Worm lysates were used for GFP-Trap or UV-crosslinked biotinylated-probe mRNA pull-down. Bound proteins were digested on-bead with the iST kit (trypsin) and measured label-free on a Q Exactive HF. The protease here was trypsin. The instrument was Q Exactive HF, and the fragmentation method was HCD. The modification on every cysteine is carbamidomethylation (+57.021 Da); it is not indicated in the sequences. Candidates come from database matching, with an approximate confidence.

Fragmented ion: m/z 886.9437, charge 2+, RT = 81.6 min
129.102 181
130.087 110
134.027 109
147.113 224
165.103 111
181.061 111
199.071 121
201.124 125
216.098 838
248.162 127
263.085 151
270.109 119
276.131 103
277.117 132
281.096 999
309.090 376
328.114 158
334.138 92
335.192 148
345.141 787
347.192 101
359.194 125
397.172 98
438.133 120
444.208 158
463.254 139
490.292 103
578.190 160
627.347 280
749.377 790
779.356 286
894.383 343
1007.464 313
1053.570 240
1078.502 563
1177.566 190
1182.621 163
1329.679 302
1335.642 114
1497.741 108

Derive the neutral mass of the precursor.
Neutral mass = 2 × (m/z − 1.00728) = 1771.873 Da.

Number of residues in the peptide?
The peptide is 15 residues long.

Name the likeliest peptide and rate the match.
SQEVFEGQQIHLETK - 0.99

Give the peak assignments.
147.11 [y1]; 248.16 [y2]; 490.29 [y4]; 627.35 [y5]; 1053.57 [y9]; 1182.62 [y10]; 1329.68 [y11]; 216.10 [b2]; 345.14 [b3]; 444.21 [b4]; 129.10 [y1-H2O]; 130.09 [y1-NH3]; 359.19 [y3-H2O]; 199.07 [b2-NH3]; 328.11 [b3-NH3]; 334.14 [int(FEG)]

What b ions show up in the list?
b2, b3 and b4.